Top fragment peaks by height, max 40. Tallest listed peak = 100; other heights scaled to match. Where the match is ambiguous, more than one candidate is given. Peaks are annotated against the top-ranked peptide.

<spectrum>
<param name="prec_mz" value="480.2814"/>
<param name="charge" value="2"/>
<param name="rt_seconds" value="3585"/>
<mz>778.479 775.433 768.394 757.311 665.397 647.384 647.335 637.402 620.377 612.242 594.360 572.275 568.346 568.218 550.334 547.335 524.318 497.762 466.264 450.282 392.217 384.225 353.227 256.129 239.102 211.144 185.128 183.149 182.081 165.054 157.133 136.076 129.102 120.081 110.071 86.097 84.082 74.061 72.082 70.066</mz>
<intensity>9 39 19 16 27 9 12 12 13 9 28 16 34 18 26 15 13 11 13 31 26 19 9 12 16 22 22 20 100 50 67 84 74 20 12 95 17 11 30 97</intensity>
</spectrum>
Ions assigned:
mz,ion
182.081,y1
392.217,y3
647.335,y6
775.433,y7
185.128,b2
568.346,b6
665.397,b7
778.479,b8
550.334,b6-H2O
647.384,b7-H2O
157.133,a2
637.402,a7
183.149,int. PL-CO
211.144,int. PL
256.129,int. PGT
384.225,int. KPGT
466.264,int. PGTPL
70.066,immonium P
74.061,immonium T
84.082,immonium K-NH3
86.097,immonium L/I
136.076,immonium Y
Match: AIKPGTPLY (confidence 99%)
Share of listed intensity explained: 66%; Bond coverage: 5 of 8; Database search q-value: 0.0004; Protein match: Large ribosomal subunit protein uL3m (MRPL3, P09001); Residues: 186-194; Organism: Homo sapiens; Residues the ladder does not order: A1-I2, P4-T6

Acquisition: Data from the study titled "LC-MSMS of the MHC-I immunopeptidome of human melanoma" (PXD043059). Species of origin: Homo sapiens. Enzyme: none (no digestion step). MS used: orbitrap.